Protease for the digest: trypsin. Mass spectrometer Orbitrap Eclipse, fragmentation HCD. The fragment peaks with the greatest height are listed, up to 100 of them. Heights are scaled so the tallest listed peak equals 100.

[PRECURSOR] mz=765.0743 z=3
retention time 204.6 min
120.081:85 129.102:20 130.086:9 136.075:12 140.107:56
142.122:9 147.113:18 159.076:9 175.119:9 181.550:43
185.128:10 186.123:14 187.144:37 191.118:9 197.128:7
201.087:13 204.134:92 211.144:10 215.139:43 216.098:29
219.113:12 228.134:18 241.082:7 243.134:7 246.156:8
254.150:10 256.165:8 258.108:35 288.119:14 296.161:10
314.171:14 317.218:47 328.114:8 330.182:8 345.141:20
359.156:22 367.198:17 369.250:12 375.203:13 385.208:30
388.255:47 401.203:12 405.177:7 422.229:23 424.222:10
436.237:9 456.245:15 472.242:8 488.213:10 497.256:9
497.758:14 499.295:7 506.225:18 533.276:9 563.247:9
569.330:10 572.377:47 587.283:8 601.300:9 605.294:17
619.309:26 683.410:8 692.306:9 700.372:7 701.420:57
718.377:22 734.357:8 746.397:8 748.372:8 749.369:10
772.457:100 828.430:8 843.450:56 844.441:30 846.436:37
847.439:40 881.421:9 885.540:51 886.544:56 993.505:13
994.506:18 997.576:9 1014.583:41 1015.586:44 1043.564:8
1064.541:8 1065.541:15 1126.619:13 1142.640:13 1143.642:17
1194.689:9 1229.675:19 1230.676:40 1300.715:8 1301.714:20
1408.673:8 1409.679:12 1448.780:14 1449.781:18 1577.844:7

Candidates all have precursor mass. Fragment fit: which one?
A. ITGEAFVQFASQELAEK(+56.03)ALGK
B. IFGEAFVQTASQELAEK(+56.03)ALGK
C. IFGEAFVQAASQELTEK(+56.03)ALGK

Option A, ITGEAFVQFASQELAEK(+56.03)ALGK.

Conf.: fairly high
Peaks accounted for:
m/z 772.457: y7
m/z 204.134: y2
m/z 120.081: F immonium
m/z 701.420: y6
m/z 886.544: y8 iso1
m/z 885.540: y8
m/z 572.377: y5
m/z 388.255: y4
m/z 317.218: y3
m/z 1015.586: y9 iso1
m/z 215.139: b2
m/z 1014.583: y9
m/z 847.439: b8 iso1
m/z 846.436: b8
m/z 187.144: a2
m/z 258.108: int(QE)
m/z 385.208: int(AEK(+56.03))
m/z 216.098: int(SQ)
m/z 619.309: b6
m/z 359.156: int(TGEA)
m/z 718.377: b7
m/z 129.102: y1-H2O
m/z 345.141: int(SQE)
m/z 1229.675: y11
m/z 147.113: y1
m/z 228.134: int(VQ)
m/z 367.198: int(AEK(+56.03)-H2O)
m/z 1143.642: y10 iso1
m/z 1065.541: b20-NH3++
m/z 456.245: int(AEK(+56.03)A)
m/z 314.171: int(EK(+56.03))
m/z 288.119: int(TGE)
m/z 186.123: y2-H2O
m/z 375.203: int(FVQ)
m/z 1142.640: y10
m/z 201.087: int(EA)
m/z 993.505: b9
m/z 219.113: int(AF)
m/z 369.250: int(K(+56.03)AL)
m/z 1409.679: b13 iso1
m/z 401.203: b4
m/z 185.128: int(LA)
m/z 296.161: int(EK(+56.03)-H2O)
m/z 254.150: b3-H2O
m/z 130.086: y1-NH3
m/z 191.118: int(AF-CO)
m/z 601.300: b6-H2O
m/z 159.076: int(TG)
m/z 1064.541: b10
m/z 472.242: b5
m/z 1300.715: y12
m/z 683.410: y6-H2O
m/z 828.430: b8-H2O
m/z 1408.673: b13
m/z 256.165: int(K(+56.03)A)
m/z 197.128: b2-H2O
m/z 700.372: b7-H2O
m/z 243.134: int(EL)
m/z 405.177: int(GEAF)